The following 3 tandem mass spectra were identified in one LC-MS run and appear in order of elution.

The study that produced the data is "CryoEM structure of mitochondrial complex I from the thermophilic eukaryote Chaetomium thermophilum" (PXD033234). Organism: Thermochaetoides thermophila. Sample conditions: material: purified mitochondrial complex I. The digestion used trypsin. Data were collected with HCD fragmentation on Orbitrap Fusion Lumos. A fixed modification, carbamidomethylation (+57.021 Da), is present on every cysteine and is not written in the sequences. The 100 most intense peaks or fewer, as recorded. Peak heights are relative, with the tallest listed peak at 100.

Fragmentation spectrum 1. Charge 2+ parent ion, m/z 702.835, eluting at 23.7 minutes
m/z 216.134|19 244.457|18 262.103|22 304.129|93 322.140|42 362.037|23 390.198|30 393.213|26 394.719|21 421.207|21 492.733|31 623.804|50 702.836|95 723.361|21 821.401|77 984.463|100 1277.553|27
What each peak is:
216.134: internal SK
262.103: y2
304.129: b3-H2O
322.140: b3
390.198: y3
393.213: a4
421.207: b4
492.733: y8^2+
702.836: parent^2+
821.401: y7
984.463: y8
Plausible peptides:
- SSFVYSESKKDQ [0.90]
Elemental formula: C61H93N15O23

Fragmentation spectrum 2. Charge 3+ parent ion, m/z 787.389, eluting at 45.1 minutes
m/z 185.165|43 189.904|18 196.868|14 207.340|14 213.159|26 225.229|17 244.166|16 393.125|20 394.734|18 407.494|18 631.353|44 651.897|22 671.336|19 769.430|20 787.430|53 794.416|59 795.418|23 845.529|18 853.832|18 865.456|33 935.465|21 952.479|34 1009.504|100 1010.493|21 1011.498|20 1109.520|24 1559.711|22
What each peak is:
185.165: a2
213.159: b2
631.353: y6
794.416: y7
795.418: y7 isotope
865.456: y8
935.465: y9-NH3
952.479: y9
1009.504: y10
1109.520: b11
Plausible peptides:
- LVFSAGTDFGNLEGSAYTNAVAR [0.90]
Elemental formula: C104H158N28O35

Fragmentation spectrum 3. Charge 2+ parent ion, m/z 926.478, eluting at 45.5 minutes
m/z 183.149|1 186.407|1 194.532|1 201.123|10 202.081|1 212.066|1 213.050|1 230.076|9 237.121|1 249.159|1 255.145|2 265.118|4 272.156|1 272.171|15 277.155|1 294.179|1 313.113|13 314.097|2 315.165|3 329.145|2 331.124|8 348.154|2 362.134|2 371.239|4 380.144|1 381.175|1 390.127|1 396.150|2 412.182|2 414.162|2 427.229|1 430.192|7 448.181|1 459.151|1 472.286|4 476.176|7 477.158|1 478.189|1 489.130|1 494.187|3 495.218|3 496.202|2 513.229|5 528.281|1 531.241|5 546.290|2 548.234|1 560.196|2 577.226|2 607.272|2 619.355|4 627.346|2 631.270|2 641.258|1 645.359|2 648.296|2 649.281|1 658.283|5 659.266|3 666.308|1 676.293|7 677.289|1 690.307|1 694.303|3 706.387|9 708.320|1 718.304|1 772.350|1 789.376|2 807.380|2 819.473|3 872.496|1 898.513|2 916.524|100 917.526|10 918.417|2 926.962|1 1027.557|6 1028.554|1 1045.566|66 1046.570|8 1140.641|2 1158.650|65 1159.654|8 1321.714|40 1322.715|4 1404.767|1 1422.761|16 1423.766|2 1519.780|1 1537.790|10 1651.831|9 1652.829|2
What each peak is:
201.123: b2
202.081: internal ND-CO
230.076: internal ND
237.121: internal TY-CO
249.159: internal YI-CO
255.145: y2-NH3
265.118: internal TY
272.171: y2
277.155: internal YI
313.113: internal NDT-H2O
315.165: b3
329.145: internal VND
331.124: internal NDT
362.134: internal DTY-H2O
371.239: y3
380.144: internal DTY
412.182: b4-H2O
430.192: b4
472.286: y4
494.187: internal NDTY
513.229: b5-H2O
531.241: b5
546.290: internal PISFT
619.355: y5
645.359: internal PISFTV
666.308: a6
676.293: b6-H2O
694.303: b6
706.387: y6
789.376: b7-H2O
807.380: b7
819.473: y7
898.513: y8-H2O
916.524: y8
917.526: y8 isotope
918.417: b8-H2O
1027.557: y9-H2O
1028.554: y9-H2O isotope
1045.566: y9
1046.570: y9 isotope
1140.641: y10-H2O
1158.650: y10
1159.654: y10 isotope
1321.714: y11
1322.715: y11 isotope
1422.761: y12
1423.766: y12 isotope
1519.780: y13-H2O
1537.790: y13
1651.831: y14
1652.829: y14 isotope
Plausible peptides:
- TVNDTYIEPISFTVPR [0.99]
Elemental formula: C84H130N20O27